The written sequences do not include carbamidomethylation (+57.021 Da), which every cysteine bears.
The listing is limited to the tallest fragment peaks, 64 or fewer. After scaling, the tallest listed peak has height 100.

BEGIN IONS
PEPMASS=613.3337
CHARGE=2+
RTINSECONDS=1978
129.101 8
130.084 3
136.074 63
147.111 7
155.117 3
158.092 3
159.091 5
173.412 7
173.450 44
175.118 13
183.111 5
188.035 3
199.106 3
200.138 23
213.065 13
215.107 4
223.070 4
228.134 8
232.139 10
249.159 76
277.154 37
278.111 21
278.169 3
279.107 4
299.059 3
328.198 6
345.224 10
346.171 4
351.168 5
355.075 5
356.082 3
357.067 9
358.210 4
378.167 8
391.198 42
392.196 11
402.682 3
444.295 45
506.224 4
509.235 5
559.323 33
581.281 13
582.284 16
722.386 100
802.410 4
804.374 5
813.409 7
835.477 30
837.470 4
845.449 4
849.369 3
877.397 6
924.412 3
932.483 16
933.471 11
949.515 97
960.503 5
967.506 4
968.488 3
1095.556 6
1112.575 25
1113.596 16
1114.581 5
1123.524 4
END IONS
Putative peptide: IYNIYDVIGR [99%]
Modified residues: none
Monoisotopic mass: 1224.6503 Da
Error: +2.1 ppm
Matched intensity: 70%
Protein's organism: Fusobacterium nucleatum
Observed mass: 1224.653 Da
Order not shown by the fragments: none
Assignments: 136.074: immonium Y; 158.092: y1-17; 175.118: y1; 200.138: NI-28 internal; 228.134: NI internal; 232.139: y2; 249.159: a2; 277.154: b2; 278.111: YN internal; 328.198: y3-17; 345.224: y3; 378.167: YDV internal; 391.198: b3; 444.295: y4; 506.224: NIYD internal; 559.323: y5; 722.386: y6; 835.477: y7; 932.483: y8-17; 949.515: y8; 1095.556: y9-17; 1112.575: y9

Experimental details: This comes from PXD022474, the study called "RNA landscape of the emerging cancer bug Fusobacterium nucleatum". Species sampled: Fusobacterium nucleatum subsp. nucleatum ATCC 23726. Conditions of this sample: strain: ATCC 23726. The proteins underwent trypsin digestion. Note that the data were acquired on Orbitrap Fusion with HCD fragmentation.